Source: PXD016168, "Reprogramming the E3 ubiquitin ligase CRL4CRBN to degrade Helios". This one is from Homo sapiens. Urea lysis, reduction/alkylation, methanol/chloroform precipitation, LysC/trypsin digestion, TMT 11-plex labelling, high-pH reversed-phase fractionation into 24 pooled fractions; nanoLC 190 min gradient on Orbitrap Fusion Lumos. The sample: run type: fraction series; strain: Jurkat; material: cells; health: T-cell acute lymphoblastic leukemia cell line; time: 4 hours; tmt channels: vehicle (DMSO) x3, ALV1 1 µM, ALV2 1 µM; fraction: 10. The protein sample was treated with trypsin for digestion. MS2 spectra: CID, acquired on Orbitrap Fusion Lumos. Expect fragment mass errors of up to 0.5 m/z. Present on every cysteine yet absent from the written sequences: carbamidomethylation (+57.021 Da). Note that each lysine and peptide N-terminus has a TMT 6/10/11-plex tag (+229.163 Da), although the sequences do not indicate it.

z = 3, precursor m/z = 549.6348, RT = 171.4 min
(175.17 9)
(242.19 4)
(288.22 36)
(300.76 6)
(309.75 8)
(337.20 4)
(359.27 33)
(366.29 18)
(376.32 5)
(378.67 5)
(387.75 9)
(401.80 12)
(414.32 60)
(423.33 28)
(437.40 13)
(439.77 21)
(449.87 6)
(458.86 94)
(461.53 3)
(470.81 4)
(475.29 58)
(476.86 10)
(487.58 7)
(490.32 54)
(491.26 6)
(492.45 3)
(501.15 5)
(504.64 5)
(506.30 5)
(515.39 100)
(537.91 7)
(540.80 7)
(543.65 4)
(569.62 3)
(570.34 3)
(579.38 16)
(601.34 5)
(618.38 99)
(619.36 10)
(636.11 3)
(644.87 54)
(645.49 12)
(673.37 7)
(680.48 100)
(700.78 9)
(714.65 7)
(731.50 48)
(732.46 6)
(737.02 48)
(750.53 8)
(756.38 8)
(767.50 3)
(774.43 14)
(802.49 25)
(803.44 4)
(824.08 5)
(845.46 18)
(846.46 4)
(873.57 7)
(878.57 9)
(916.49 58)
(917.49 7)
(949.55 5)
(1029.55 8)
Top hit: QEWTAAIQMAIR
Assignment confidence: 0.99
Alternatives: none found
Error: +0.8 ppm
Intensity explained: 78%
Source protein: Differentially expressed in FDCP 6 homolog (DEF6, Q9H4E7)
Measured neutral mass: 1645.883 Da
Fragment ions: y1 175.17 | y2 288.22 | y3 359.27 | y4 490.32 | y5 618.38 | y5^2+ 309.75 | y6 731.50 | y6^2+ 366.29 | y7 802.49 | y7^2+ 401.80 | y8 873.57 | y8^2+ 437.40 | b3 673.37 | b4 774.43 | b4^2+ 387.75 | b5 845.46 | b5^2+ 423.33 | b6 916.49 | b6^2+ 458.86 | b7 1029.55 | b7^2+ 515.39 | b8^2+ 579.38 | b9^2+ 644.87 | b10^2+ 680.48 | b11^2+ 737.02 | y5-NH3 601.34 | b4-H2O 756.38 | b6-H2O^2+ 449.87 | b7-H2O^2+ 506.30 | b8-H2O^2+ 570.34 | y4 isotope 491.26 | y5 isotope 619.36 | y6 isotope 732.46 | y7 isotope 803.44 | b5 isotope 846.46 | b6 isotope 917.49